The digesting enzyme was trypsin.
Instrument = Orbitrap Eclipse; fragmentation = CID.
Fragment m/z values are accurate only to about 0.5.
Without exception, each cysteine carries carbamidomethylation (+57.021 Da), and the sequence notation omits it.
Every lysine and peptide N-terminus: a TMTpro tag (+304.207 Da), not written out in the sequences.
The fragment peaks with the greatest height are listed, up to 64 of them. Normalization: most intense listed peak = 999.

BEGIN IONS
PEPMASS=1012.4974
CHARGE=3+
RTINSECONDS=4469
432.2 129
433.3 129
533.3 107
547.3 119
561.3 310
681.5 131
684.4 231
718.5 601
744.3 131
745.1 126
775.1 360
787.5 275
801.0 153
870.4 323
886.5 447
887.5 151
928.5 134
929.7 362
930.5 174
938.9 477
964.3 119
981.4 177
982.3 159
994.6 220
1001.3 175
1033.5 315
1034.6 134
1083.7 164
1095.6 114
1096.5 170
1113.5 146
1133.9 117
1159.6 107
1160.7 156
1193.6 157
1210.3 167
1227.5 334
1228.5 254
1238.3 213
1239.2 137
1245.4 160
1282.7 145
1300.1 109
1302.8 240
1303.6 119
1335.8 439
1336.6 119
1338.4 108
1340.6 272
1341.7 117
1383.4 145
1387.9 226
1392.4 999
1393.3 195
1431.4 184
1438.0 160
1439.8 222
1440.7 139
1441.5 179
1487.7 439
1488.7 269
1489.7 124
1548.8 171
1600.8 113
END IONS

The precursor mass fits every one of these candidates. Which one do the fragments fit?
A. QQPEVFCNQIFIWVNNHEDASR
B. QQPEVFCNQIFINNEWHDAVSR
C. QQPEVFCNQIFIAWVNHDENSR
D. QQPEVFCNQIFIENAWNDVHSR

Answer: B (QQPEVFCNQIFINNEWHDAVSR). Matched b and y ions by option: 16 for A, 24 for B, 16 for C and 16 for D.

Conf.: firm, 99%
Peak assignments: b9 2+ at 718.5, b5 at 886.5, y12 at 1487.7, b10 2+ at 775.1, y10 at 1227.5, y7 at 870.4, b6 at 1033.5, b2 at 561.3, b4 at 787.5, y11 at 1340.6, y12 M+1 at 1488.7, y10 M+1 at 1228.5, b18 2+ at 1302.8, y6 at 684.4, b20 2+ at 1387.9, y20 2+ at 1238.3, b21 2+ at 1431.4, y8-H2O at 981.4, b10 at 1548.8, b15 2+ at 1083.7, b7 at 1193.6, y13 2+ at 801.0, b5 M+1 at 887.5, y9 at 1113.5, b6 M+1 at 1034.6, y12 2+ at 744.3, y4 at 432.2, y5 at 547.3, y11 M+1 at 1341.7, y13 at 1600.8, b19 2+ at 1338.4, a2 at 533.3